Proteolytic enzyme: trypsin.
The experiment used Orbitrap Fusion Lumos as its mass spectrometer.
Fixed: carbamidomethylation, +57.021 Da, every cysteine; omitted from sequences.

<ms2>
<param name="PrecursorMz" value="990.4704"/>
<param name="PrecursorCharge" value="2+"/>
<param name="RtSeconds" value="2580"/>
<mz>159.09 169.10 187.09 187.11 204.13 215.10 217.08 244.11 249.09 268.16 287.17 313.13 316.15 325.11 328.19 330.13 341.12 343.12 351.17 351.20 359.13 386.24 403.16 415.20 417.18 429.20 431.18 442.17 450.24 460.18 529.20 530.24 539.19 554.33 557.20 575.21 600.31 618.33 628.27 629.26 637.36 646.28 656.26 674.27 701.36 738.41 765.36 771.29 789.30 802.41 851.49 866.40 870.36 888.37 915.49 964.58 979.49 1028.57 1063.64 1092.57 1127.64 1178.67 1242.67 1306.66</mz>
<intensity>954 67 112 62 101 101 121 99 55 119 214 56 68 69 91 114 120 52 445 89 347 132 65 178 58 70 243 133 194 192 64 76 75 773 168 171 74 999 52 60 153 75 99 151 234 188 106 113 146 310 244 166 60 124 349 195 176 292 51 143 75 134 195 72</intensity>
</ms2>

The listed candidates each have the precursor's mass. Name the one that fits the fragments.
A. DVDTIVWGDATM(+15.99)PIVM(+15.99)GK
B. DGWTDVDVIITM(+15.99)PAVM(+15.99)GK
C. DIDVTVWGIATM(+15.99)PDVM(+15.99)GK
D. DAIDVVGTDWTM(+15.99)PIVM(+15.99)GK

Pick B, DGWTDVDVIITM(+15.99)PAVM(+15.99)GK. The matched b and y ions number 7 for A, 15 for B, 3 for C and 3 for D.

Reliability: 99%
Ion assignments:
159.09,imm. W
169.10,int(PA)
187.11,y(2)-NH3
204.13,y(2)
215.10,int(DV)
217.08,int(TD)
244.11,int(GW)
249.09,int(TM(+15.99))
268.16,int(PAV)
287.17,y(3)-CH4SO
316.15,int(TDV)
328.19,int(DVI)
330.13,int(DVD)
341.12,b(3)-H2O
351.17,y(3)
359.13,b(3)
386.24,y(4)-CH4SO
403.16,int(WTD)
415.20,int(M(+15.99)PAV)
417.18,int(TM(+15.99)PA)
429.20,int(DVDV)
431.18,int(TDVD)
442.17,b(4)-H2O
450.24,y(4)
460.18,b(4)
554.33,y(6)-CH4SO
557.20,b(5)-H2O
575.21,b(5)
618.33,y(6)
646.28,a(6)
656.26,b(6)-H2O
674.27,b(6)
701.36,y(7)-CH4SO
765.36,y(7)
771.29,b(7)-H2O
789.30,b(7)
802.41,y(15)-H2O(2+)
866.40,y(8)
870.36,b(8)-H2O
888.37,b(8)
915.49,y(9)-CH4SO
979.49,y(9)
1028.57,y(10)-CH4SO
1092.57,y(10)
1127.64,y(11)-CH4SO
1242.67,y(12)-CH4SO
1306.66,y(12)